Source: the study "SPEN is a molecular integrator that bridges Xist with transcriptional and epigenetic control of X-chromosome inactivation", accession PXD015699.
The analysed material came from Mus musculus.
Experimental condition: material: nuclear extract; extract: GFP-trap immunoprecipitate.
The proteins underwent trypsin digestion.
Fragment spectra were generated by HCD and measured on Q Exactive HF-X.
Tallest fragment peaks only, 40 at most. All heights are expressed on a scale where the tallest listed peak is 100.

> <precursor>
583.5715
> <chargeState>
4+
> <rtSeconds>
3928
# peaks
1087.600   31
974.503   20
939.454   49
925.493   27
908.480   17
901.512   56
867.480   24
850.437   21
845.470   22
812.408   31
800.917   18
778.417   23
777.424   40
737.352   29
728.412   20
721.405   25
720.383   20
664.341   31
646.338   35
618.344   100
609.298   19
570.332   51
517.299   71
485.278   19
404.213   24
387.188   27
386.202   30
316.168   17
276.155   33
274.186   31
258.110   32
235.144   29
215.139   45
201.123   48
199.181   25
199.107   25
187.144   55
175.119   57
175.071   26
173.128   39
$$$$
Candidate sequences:
1. SSTLKEIEDLKLENLTLQEK (99%)
PTMs: none
Molecular formula: C101H175N25O37
Calculated mass: 2330.2581 Da
Mass error: -0.5 ppm
Explained intensity: 37%
Backbone bonds with an ion: 10 of 19
Residues the ladder does not order: T3-K5, I7-K11, T16-L17, E19-K20
Fragment assignments: {"b2": 175.071, "b3-H2O": 258.110, "y2": 276.155, "y3-H2O": 386.202, "y3-NH3": 387.188, "y3": 404.213, "b5": 517.299, "y5": 618.344, "b6": 646.338, "y13-NH3++": 778.417, "b14++": 800.917, "y7": 845.470, "y8": 974.503, "y9": 1087.600}